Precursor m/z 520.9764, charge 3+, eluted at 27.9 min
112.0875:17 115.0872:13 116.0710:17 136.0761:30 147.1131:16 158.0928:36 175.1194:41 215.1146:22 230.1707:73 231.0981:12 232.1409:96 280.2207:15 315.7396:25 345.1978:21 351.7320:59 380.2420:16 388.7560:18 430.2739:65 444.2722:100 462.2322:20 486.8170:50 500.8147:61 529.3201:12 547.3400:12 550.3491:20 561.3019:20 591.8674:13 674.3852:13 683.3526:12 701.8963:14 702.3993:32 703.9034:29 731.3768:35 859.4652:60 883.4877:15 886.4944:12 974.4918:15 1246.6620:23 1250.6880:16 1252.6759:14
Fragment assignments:
| m/z | ion |
|---|---|
| 175.1194 | y1+ |
| 232.1409 | y2+ |
| 462.2322 | y4+ |
| 561.3019 | y5+ |
| 674.3852 | y6+ |
| 859.4652 | y8+ |
| 974.4918 | y9+ |
| 351.7320 | b2++ |
| 380.2420 | b3++ |
| 444.2722 | b4++ |
| 500.8147 | b5++ |
| 550.3491 | b6++ |
| 158.0928 | y1-NH3+ |
| 215.1146 | y2-NH3+ |
| 591.8674 | b7-H2O++ |
| 231.0981 | internal-TE |
| 112.0875 | Imm-R-NH3 |
| 230.1707 | whole tag |
Suggested sequence: (+229.16)-K(+229.16)DGQLVTEGR
Match probability: 0.99
Elemental formula: C61[13C]8H119N17[15N]2O21
Monoisotopic mass: 1559.9037 Da
Mass error: +2.3 ppm
Bonds covered: 8 of 9
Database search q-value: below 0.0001
Protein match: Obscurin (Obscn, A2AAJ9)
Residues: 271-280
Organism: Mus musculus
Stretches of unproven order: T7-E8

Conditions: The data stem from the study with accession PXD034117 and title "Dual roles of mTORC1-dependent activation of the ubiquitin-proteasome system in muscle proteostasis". The sample derives from Mus musculus. Experimental condition: material: skeletal muscle. The enzyme used for digestion was trypsin. MS/MS acquired on Q Exactive HF.